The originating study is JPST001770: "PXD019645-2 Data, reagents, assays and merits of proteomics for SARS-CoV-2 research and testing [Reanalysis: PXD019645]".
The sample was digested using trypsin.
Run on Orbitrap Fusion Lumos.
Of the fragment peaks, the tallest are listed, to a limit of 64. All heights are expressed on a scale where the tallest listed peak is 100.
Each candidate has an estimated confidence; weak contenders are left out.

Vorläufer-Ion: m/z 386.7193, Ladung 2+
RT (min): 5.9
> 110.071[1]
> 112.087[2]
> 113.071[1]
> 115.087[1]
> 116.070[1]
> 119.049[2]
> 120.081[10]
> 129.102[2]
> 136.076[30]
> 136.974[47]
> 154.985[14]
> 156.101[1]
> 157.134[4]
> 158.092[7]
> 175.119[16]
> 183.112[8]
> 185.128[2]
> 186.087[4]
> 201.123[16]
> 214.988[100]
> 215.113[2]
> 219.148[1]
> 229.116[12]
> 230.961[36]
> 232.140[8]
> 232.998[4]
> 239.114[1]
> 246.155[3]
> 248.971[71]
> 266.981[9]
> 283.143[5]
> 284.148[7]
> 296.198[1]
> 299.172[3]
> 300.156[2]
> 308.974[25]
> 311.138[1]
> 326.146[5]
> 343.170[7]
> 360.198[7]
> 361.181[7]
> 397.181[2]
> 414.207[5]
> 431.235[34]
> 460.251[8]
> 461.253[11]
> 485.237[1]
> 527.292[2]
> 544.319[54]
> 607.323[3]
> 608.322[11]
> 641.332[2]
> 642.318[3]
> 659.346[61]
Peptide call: IDIANAR
Assignment confidence: 0.99
Other contenders: none
Chemical formula: C32H57N11O11 | Mass error: +0.2 ppm | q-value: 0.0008 | Precursor neutral mass: 771.424 Da
Peak labels: 175.119 y1+; 246.155 y2+; 360.198 y3+; 431.235 y4+; 544.319 y5+; 659.346 y6+; 229.116 b2+; 158.092 y1-NH3+; 343.170 y3-NH3+; 414.207 y4-NH3+; 641.332 y6-H2O+; 642.318 y6-NH3+; 201.123 a2+; 299.172 internal IAN; 300.156 internal DIA; 112.087 Imm-R-NH3